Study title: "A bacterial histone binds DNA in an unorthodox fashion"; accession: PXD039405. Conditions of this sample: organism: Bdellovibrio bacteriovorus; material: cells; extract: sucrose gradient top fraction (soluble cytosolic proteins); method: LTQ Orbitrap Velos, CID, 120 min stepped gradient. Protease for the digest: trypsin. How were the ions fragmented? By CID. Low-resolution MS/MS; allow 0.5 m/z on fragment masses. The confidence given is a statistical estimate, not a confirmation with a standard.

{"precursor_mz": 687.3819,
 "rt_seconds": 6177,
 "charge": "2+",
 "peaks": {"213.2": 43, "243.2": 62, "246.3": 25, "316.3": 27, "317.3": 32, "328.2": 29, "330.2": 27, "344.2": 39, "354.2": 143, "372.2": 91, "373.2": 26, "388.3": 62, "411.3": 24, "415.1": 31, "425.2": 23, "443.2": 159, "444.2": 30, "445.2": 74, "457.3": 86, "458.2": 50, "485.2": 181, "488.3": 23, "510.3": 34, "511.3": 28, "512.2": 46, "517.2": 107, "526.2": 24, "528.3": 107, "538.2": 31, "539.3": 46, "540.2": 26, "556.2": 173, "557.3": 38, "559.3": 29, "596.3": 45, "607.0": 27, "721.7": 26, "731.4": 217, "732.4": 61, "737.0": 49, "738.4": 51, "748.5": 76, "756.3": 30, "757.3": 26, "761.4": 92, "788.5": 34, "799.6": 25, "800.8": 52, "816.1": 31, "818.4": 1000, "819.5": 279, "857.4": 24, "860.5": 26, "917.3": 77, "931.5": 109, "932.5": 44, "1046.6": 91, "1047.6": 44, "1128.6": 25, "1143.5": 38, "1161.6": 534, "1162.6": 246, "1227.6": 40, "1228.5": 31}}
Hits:
* IVDDISITEAAVK (almost certain, 99%)
Modifications: none | Formula: C60H104N14O22 | Calculated mass: 1372.7450 Da | Precursor error: +3.1 ppm | Intensity explained: 71% | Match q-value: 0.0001
Marked peaks: b2 = 213.2, y2 = 246.3, y3 = 317.3, b3 = 328.2, y4 = 388.3, a4 = 415.1, b4-H2O = 425.2, b4 = 443.2, b4 isotope = 444.2, y9-H2O++ = 457.3, y5 = 517.2, a5 = 528.3, b5-H2O = 538.2, b5 = 556.2, b5 isotope = 557.3, y7 = 731.4, y7 isotope = 732.4, b7-H2O = 738.4, b7 = 756.3, y8 = 818.4, y8 isotope = 819.5, b8 = 857.4, y9 = 931.5, y9 isotope = 932.5, y10 = 1046.6, y10 isotope = 1047.6, b11 = 1128.6, y11-H2O = 1143.5, y11 = 1161.6, y11 isotope = 1162.6, b12 = 1227.6, b12 isotope = 1228.5